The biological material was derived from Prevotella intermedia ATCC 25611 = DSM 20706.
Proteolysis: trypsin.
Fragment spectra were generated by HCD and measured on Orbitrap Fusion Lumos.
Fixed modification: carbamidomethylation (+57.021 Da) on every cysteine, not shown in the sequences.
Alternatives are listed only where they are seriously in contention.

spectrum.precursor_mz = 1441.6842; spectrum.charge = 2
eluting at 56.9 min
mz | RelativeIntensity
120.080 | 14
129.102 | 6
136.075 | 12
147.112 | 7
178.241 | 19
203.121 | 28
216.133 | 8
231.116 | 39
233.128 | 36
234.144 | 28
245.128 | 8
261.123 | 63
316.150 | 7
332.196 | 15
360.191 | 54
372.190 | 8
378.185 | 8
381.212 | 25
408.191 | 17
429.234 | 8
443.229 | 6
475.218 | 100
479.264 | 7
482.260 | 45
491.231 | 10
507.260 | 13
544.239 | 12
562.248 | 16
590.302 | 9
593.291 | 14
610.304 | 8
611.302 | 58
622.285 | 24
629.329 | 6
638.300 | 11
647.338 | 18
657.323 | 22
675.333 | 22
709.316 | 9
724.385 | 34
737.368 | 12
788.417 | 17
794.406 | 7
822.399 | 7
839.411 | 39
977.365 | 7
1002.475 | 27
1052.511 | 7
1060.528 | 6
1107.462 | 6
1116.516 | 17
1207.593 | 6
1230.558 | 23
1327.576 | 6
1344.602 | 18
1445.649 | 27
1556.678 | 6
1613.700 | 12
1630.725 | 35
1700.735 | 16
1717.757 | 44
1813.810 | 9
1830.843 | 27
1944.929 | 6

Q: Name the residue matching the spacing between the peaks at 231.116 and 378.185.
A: The match is phenylalanine (F): gap 147.069, residue mass 147.068.

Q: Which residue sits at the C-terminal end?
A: Lysine, symbol K.

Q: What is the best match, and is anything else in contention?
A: MVFPYVDSLLSGQTNNNYDIETFSK
Probability: 99%

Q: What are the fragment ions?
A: 475.218 internal PYVD, 261.123 internal PY, 611.302 y5, 360.191 internal PYV, 482.260 y4, 1717.757 y15, 839.411 y7, 231.116 b2, 233.128 internal PY-CO, 1630.725 y14, 724.385 y6, 234.144 y2, 203.121 a2, 1002.475 y8, 1445.649 y12, 1830.843 y16, 381.212 y3, 1230.558 y10, 675.333 internal PYVDSL, 1344.602 y11, 1116.516 y9, 408.191 internal FPY, 562.248 internal PYVDS, 1700.735 y15-NH3, 593.291 y5-H2O, 120.080 immonium F, 507.260 internal VFPY, 1613.700 y14-NH3, 136.075 immonium Y, 737.368 b6, 638.300 b5, 1813.810 y16-NH3, 378.185 b3, 610.304 a5, 245.128 internal FP, 216.133 y2-H2O, 429.234 internal DSLL, 316.150 internal DSL, 147.112 y1, 1052.511 b9, 1556.678 y13-NH3, 1327.576 y11-NH3, 129.102 y1-H2O

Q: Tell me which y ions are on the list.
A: y1, y2, y3, y4, y5, y6, y7, y8, y9, y10, y11, y12, y14, y15 and y16.